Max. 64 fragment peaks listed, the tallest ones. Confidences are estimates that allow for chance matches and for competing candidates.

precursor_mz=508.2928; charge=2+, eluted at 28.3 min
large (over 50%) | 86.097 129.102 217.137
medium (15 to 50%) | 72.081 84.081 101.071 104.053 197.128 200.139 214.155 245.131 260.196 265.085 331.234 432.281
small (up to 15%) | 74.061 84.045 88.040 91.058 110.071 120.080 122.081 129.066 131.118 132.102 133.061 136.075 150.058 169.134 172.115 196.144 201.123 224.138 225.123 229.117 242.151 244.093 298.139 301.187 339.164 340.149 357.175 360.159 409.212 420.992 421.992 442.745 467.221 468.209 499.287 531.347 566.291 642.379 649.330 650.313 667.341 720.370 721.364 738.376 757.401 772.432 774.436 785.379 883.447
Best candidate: QLDQVTAKL - 99%
Chemical formula: C44H78N12O15
Share of listed intensity explained: 51%
Protein: Early endosome antigen 1 (EEA1, Q15075)
Neutral mass: 1014.571 Da
Order not fixed by the main ion series: Q1-L2
Fragment assignments:
ion	m/z
y1	132.10
y2	260.20
y3	331.23
y4	432.28
y5	531.35
y7	774.44
b2	242.15
b3	357.18
b8^2	442.75
y6-17	642.38
y7-17	757.40
b2-18	224.14
b2-17	225.12
b3-18	339.16
b3-17	340.15
b4-18	467.22
b4-17	468.21
b5-18	566.29
b6-18	667.34
b7-18	738.38
a1	101.07
a2	214.16
prec-18^2	499.29
internal AK	200.14
internal VT	201.12
internal LD	229.12
internal DQ	244.09
internal TAK	301.19
imm. V	72.08
imm. T	74.06
imm. Q-17	84.05
imm. K-17	84.08
imm. L/I	86.10
imm. D	88.04

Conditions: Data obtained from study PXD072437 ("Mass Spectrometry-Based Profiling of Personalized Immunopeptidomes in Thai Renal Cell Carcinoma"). Sample from Homo sapiens. Conditions of this sample: material: kidney tumour tissue; clinical group: renal cell carcinoma; extract: HLA class I immunopeptides (W6/32 immunoprecipitation); fraction: 2. No protease was added before measurement. Measured on Q Exactive HF.